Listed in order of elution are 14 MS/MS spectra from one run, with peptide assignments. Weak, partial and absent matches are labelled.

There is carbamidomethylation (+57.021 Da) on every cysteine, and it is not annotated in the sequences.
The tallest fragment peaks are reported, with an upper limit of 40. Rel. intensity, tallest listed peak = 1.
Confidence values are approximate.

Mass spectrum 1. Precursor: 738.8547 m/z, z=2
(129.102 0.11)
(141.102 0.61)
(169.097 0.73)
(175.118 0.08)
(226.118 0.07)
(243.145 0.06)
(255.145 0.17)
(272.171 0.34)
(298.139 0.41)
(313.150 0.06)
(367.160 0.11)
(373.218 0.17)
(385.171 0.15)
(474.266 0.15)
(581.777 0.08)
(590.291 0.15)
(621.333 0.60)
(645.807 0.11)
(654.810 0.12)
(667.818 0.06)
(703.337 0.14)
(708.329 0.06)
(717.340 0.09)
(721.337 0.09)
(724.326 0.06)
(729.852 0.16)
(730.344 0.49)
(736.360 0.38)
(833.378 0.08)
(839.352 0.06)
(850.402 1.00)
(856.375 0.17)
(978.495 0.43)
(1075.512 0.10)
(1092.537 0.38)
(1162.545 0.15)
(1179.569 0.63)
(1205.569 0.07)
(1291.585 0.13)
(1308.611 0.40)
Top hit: (+26.02)-AAESNKNDFTTPR (80%)
Ion assignments:
- 141.102: a2
- 169.097: b2
- 175.118: y1
- 243.145: NK internal
- 255.145: y2-NH3
- 272.171: y2
- 298.139: b3
- 367.160: b4-H2O
- 373.218: y3
- 385.171: b4
- 474.266: y4
- 581.777: y10-NH3^2
- 590.291: y10^2
- 621.333: y5
- 645.807: y11-H2O^2
- 654.810: y11^2
- 724.326: b7-NH3
- 729.852: parent-H2O^2
- 730.344: parent-NH3^2
- 736.360: y6
- 833.378: y7-NH3
- 839.352: b8-NH3
- 850.402: y7
- 856.375: b8
- 978.495: y8
- 1075.512: y9-NH3
- 1092.537: y9
- 1162.545: y10-NH3
- 1179.569: y10
- 1291.585: y11-NH3
- 1308.611: y11

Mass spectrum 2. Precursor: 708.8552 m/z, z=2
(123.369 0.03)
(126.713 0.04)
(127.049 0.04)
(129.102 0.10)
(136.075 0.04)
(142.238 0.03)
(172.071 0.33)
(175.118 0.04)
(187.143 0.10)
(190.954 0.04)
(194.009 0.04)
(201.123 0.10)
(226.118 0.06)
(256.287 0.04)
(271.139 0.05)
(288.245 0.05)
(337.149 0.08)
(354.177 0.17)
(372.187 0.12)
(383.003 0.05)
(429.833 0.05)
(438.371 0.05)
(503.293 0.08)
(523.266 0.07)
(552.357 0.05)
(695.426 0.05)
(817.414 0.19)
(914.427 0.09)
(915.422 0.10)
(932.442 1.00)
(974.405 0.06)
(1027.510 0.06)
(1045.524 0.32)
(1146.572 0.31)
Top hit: GNVTIN(+0.98)GQELNTR (99%)
Theoretical neutral mass: 1415.7005 Da | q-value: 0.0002 | Order not fixed by the main ion series: G1-N2, G7-E9, N11-T12
Ion assignments:
- 172.071: b2
- 175.118: y1
- 201.123: VT internal
- 271.139: b3
- 354.177: b4-H2O
- 372.187: b4
- 503.293: y4
- 523.266: y9^2
- 817.414: y7
- 914.427: b9
- 915.422: y8-NH3
- 932.442: y8
- 1027.510: b10
- 1045.524: y9
- 1146.572: y10

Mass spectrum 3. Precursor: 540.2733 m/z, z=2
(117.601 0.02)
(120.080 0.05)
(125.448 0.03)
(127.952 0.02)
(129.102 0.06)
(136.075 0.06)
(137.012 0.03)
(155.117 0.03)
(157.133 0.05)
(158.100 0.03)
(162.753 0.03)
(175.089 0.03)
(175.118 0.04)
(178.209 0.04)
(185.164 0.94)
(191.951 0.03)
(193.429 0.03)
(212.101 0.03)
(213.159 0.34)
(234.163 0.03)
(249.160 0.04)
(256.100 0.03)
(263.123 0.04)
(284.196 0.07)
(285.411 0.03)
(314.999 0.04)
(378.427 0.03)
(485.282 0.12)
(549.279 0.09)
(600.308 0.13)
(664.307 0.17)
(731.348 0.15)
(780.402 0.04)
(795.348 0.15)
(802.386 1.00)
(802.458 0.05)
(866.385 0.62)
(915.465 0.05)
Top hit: VIAMDNIM(+15.99)R at M+1 (99%)
Theoretical neutral mass: 1077.5311 Da | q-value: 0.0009 | Order not fixed by the main ion series: V1-I2, N6-M8
Ion assignments:
- 175.118: y1
- 185.164: a2
- 213.159: b2
- 284.196: b3
- 485.282: y4-CH4SO
- 549.279: y4
- 600.308: y5-CH4SO
- 664.307: y5
- 731.348: y6-CH4SO
- 795.348: y6
- 802.386: y7-CH4SO
- 866.385: y7
- 915.465: y8-CH4SO

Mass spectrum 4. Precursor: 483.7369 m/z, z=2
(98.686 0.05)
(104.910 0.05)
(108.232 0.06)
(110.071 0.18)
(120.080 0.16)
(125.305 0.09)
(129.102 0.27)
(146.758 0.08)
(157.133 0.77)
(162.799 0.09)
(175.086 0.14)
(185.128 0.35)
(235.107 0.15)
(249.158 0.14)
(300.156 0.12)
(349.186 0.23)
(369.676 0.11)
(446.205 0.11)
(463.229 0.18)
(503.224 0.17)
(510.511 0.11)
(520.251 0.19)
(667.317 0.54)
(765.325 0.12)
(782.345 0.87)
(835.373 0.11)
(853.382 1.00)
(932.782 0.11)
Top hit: IADFGNW(+15.99)K (75%)
Ion assignments:
- 120.080: imm. F
- 129.102: y1-H2O
- 157.133: a2
- 185.128: b2
- 300.156: b3
- 349.186: y2
- 446.205: y3-NH3
- 463.229: y3
- 503.224: y4-NH3
- 520.251: y4
- 667.317: y5
- 765.325: y6-NH3
- 782.345: y6
- 835.373: y7-H2O
- 853.382: y7

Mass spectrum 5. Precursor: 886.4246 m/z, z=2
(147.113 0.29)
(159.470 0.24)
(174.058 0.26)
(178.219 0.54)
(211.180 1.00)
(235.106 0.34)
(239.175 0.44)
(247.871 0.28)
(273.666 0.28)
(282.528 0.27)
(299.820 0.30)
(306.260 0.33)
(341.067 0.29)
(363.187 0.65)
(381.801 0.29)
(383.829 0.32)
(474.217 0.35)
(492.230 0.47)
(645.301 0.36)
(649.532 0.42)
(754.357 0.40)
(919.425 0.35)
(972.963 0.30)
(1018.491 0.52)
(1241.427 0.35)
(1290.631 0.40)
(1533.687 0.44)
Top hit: (+26.02)-IVEDHNGQVYVESEK (60%)
Ion assignments:
- 147.113: y1
- 211.180: a2
- 239.175: b2
- 363.187: y3
- 474.217: y4-H2O
- 492.230: y4
- 645.301: y11^2
- 754.357: y6
- 919.425: b8
- 1018.491: b9
- 1533.687: y13

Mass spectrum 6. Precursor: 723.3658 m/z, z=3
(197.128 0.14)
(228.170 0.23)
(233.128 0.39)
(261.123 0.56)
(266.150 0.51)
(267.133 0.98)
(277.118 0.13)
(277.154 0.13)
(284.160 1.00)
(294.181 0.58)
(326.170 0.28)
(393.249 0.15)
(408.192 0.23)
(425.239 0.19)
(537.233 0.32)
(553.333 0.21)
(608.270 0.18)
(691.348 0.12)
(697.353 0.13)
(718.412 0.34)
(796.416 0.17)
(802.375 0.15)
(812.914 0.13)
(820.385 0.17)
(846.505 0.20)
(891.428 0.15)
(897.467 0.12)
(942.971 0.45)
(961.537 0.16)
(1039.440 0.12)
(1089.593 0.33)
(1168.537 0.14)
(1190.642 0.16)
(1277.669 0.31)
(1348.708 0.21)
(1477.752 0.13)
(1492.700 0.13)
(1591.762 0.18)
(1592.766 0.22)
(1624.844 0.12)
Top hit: (+26.02)-EKPYFEASTGADKPVEVKF (90%)
Theoretical neutral mass: 2167.0837 Da | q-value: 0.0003 | Order not fixed by the main ion series: E1-K2, P3-Y4, G10-A11, P14-E16, K18-F19
Ion assignments:
- 197.128: y3^2
- 228.170: VK internal
- 233.128: PY-CO internal
- 261.123: PY internal
- 266.150: b2-H2O
- 267.133: b2-NH3
- 277.118: FE internal
- 277.154: y2-NH3
- 284.160: b2
- 294.181: y2
- 326.170: PVE internal
- 393.249: y3
- 408.192: PYF internal
- 425.239: PVEV internal
- 537.233: PYFE internal
- 553.333: PVEVK internal
- 608.270: PYFEA internal
- 691.348: b5
- 718.412: y6
- 802.375: b6-H2O
- 812.914: y15^2
- 820.385: b6
- 846.505: y7
- 891.428: b7
- 942.971: y17^2
- 961.537: y8
- 1089.593: y10
- 1190.642: y11
- 1277.669: y12
- 1348.708: y13
- 1477.752: y14

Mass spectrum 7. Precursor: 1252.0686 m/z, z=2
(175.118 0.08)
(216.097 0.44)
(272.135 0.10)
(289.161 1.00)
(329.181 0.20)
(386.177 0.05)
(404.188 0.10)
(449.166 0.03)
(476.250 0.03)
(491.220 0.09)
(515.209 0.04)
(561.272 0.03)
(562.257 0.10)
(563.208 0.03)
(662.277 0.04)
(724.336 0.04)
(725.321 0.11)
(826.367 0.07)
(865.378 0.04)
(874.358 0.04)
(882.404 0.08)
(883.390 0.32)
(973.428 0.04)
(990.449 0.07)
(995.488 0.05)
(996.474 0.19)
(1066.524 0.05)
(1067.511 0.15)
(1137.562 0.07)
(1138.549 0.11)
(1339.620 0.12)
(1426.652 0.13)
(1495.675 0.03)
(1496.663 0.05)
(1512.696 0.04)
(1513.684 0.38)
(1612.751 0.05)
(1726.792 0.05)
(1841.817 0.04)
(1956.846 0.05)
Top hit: TNIFADDNVSSSNAALGTYASN(+0.98)NR (98%)
Theoretical neutral mass: 2502.1259 Da | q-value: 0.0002 | Order not fixed by the main ion series: T1-N2, S12-N13
Ion assignments:
- 175.118: y1
- 216.097: b2
- 272.135: y2-NH3
- 289.161: y2
- 329.181: b3
- 386.177: y3-H2O
- 404.188: y3
- 449.166: FADD internal
- 476.250: b4
- 491.220: y4
- 562.257: y5
- 725.321: y6
- 826.367: y7
- 865.378: y8-H2O
- 874.358: b8-NH3
- 883.390: y8
- 973.428: b9-NH3
- 990.449: b9
- 996.474: y9
- 1067.511: y10
- 1138.549: y11
- 1339.620: y13
- 1426.652: y14
- 1495.675: y15-H2O
- 1496.663: y15-NH3
- 1513.684: y15
- 1612.751: y16
- 1726.792: y17
- 1841.817: y18
- 1956.846: y19

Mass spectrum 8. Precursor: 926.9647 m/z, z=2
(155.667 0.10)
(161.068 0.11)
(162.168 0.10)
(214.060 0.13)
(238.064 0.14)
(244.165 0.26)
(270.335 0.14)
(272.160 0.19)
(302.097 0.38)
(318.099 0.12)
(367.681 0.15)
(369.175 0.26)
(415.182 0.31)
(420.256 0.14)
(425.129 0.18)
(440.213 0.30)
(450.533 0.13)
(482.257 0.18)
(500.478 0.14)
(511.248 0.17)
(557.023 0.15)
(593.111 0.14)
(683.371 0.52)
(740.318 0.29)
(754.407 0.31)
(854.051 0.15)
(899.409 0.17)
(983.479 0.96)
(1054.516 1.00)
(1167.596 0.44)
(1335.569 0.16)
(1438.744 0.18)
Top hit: GEDISALLAGGDAPAAEAPK (90%)
Theoretical neutral mass: 1851.9214 Da | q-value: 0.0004 | Order not fixed by the main ion series: G1-D3, S5-L7, G10-D12, P14-A18, P19-K20
Ion assignments:
- 244.165: y2
- 272.160: ISA internal
- 302.097: b3
- 369.175: PAAE internal
- 415.182: b4
- 440.213: PAAEA internal
- 683.371: y7
- 754.407: y8
- 983.479: y11
- 1054.516: y12
- 1167.596: y13
- 1438.744: y16

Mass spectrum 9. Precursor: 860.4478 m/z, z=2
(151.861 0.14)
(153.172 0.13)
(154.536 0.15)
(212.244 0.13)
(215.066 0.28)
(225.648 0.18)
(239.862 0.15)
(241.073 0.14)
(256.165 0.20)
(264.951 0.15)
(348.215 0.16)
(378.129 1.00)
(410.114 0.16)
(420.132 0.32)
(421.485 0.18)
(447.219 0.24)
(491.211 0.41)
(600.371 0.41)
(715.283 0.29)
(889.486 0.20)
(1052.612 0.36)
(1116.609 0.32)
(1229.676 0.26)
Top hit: (+42.01)-GDYLINLAAM(+15.99)PIKDK (40%)
Ion assignments:
- 215.066: b2
- 256.165: LAA internal
- 378.129: b3
- 491.211: b4
- 600.371: y5
- 889.486: y8
- 1052.612: y10-CH4SO
- 1116.609: y10
- 1229.676: y11

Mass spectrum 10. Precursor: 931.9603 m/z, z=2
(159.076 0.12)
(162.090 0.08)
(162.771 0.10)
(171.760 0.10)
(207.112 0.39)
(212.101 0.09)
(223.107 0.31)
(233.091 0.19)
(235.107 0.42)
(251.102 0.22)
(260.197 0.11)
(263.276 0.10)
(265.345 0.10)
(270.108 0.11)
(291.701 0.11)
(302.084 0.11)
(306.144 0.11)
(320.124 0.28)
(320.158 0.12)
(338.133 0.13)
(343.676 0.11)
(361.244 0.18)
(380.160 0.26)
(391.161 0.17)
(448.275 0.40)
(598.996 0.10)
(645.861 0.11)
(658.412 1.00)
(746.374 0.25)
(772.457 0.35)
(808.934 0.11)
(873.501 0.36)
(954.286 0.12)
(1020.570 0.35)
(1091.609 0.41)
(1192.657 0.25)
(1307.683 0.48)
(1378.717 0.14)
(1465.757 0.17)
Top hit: FSYSAN(+0.98)TAFTNPISTLK (99%)
Theoretical neutral mass: 1861.9098 Da | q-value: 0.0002 | Order not fixed by the main ion series: F1-S2, P12-I13, L16-K17
Ion assignments:
- 159.076: SA internal
- 207.112: a2
- 212.101: NP internal
- 223.107: SY-CO internal
- 233.091: SY-H2O internal
- 235.107: b2
- 251.102: SY internal
- 260.197: y2
- 320.124: SYS-H2O internal
- 320.158: TAF internal
- 338.133: SYS internal
- 361.244: y3
- 380.160: b3-H2O
- 448.275: y4
- 658.412: y6
- 772.457: y7
- 873.501: y8
- 1020.570: y9
- 1091.609: y10
- 1192.657: y11
- 1307.683: y12
- 1378.717: y13
- 1465.757: y14

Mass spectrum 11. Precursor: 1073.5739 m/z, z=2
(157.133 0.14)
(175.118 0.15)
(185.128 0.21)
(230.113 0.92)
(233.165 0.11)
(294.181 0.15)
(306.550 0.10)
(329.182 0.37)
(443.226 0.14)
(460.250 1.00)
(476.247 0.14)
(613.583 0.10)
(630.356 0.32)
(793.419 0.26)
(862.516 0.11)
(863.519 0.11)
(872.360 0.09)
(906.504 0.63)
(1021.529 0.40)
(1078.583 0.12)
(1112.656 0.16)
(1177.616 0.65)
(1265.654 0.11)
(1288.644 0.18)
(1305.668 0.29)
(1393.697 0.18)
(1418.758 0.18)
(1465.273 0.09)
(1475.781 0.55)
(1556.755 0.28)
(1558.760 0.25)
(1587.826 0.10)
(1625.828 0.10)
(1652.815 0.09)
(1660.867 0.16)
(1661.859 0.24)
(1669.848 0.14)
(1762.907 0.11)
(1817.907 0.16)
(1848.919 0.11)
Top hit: IALSTGQGLQGVDIYGLPSTR (99%)
Theoretical neutral mass: 2145.1430 Da | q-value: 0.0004 | Order not fixed by the main ion series: I1-A2, L3-T5, G6-Q7, G11-V12, G16-L17, P18-T20
Ion assignments:
- 157.133: a2
- 175.118: y1
- 185.128: b2
- 443.226: y4-NH3
- 460.250: y4
- 630.356: y6
- 793.419: y7
- 906.504: y8
- 1021.529: y9
- 1177.616: y11
- 1288.644: y12-NH3
- 1305.668: y12
- 1418.758: y13
- 1475.781: y14
- 1660.867: y16
- 1661.859: y16 M+1

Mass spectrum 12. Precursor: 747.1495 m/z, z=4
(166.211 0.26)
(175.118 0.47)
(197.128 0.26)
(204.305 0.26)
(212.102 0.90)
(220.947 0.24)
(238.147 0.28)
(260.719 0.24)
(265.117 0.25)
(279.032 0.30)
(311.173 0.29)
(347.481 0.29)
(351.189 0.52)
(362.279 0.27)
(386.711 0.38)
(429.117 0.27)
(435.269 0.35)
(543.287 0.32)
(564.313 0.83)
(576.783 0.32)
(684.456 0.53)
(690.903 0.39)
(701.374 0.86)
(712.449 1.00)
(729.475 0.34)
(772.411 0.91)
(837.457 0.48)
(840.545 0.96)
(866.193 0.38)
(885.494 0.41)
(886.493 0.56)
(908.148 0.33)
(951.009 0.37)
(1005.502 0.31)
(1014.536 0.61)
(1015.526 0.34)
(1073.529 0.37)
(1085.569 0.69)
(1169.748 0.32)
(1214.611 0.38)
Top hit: (+26.02)-RLLGFVKPNVTEYEVEAELAHEFIR (70%)
Ion assignments:
- 175.118: y1
- 212.102: PN internal
- 311.173: PNV internal
- 351.189: y5^2
- 386.711: y6^2
- 435.269: y3
- 543.287: y9^2
- 564.313: y4
- 684.456: a6
- 690.903: b12^2
- 701.374: y5
- 712.449: b6
- 772.411: y6
- 840.545: b7
- 885.494: y7
- 886.493: b15^2
- 951.009: b16^2
- 1014.536: y8
- 1073.529: y18^2
- 1085.569: y9
- 1214.611: y10

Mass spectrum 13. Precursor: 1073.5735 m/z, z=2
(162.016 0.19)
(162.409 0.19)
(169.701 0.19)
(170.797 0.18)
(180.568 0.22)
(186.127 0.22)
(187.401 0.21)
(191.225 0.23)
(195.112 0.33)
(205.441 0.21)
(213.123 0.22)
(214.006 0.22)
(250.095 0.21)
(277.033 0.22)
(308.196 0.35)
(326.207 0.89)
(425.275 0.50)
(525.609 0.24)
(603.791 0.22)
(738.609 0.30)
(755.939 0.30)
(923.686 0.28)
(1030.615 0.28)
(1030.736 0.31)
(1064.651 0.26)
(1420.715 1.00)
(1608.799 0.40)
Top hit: (+26.02)-VSLVITSPGFSSNSVNSGLVR (40%)
Ion assignments:
- 195.112: b2-H2O
- 213.123: b2
- 308.196: b3-H2O
- 326.207: b3
- 425.275: b4
- 1420.715: y14
- 1608.799: y16

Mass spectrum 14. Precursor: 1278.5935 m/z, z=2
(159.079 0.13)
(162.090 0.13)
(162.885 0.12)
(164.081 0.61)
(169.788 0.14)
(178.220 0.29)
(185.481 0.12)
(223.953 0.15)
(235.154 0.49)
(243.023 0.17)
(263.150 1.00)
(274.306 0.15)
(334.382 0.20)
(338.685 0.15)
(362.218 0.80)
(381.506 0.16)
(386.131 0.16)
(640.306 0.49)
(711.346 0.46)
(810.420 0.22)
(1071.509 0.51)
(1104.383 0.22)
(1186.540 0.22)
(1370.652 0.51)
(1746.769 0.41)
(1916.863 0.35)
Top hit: (+26.02)-HVVYDAVSSSDALDAFETVYGER (40%)
Ion assignments:
- 164.081: b1
- 235.154: a2
- 263.150: b2
- 362.218: b3
- 640.306: b5
- 711.346: b6
- 810.420: b7
- 1071.509: b10
- 1186.540: b11
- 1370.652: b13
- 1746.769: y16
- 1916.863: y18

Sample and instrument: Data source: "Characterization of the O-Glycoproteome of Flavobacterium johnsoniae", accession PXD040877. Sample source (organism): Flavobacterium johnsoniae UW101. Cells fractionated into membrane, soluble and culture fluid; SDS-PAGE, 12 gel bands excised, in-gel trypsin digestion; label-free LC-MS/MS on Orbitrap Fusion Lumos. Sample conditions: strain: UW101; extract: SDS-PAGE gel bands, trypsin digest. Cleavage enzyme: trypsin. The data come from Orbitrap Fusion Lumos.